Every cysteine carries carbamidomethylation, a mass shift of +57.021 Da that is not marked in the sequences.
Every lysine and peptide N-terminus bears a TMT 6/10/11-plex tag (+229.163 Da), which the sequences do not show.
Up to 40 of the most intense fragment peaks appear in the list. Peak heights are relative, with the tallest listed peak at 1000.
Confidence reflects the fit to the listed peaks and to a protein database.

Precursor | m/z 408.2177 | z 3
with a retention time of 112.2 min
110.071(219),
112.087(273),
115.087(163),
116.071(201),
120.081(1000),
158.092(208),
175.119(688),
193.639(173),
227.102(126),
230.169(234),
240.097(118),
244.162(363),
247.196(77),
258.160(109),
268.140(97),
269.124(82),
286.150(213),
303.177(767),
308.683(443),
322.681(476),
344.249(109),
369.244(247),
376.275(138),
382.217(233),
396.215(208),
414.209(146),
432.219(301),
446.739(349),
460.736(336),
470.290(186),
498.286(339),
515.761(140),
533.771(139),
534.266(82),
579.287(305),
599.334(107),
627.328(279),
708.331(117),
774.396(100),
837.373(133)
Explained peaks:
175.119: y1
303.177: y2
432.219: y3
579.287: y4
708.331: y5
837.373: y6
193.639: b1++
258.160: b2++
322.681: b3++
396.215: b4++
460.736: b5++
158.092: y1-NH3
286.150: y2-NH3
414.209: y3-H2O
498.286: b2-NH3
627.328: b3-NH3
774.396: b4-NH3
515.761: b6-H2O++
112.087: imm R-NH3
120.081: imm F
230.169: intact tag
Ranking:
#1 REEFEQR 99%
Modified residues: only the fixed ones | Elemental formula: C49[13C]4H84N15[15N]O17 | Explained intensity: 65% | From protein: Cilia- and flagella-associated protein 299 (CHLRE_11g482200v5, A0A2K3D8T3) | Protein positions: 61-67 | Taxon: Chlamydomonas reinhardtii | Neutral mass: 1221.631 Da

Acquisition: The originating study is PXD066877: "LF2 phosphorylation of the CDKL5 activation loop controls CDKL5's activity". Sampled organism(s): Chlamydomonas reinhardtii. The study asks how the kinase CDKL5 (LF5) is activated by LF2 and how its loss changes cilia in Chlamydomonas. Purified flagella from wild type and lf5 mutant cells, along with CDKL5 mutant and rescued strains, were compared by TMT-labelled proteomics and phosphoproteomics. Each run holds a TMT mix of several strains. Recorded for this sample: method: TMT 6-plex, Q Exactive Plus. Digest: trypsin. Ions fragmented via HCD.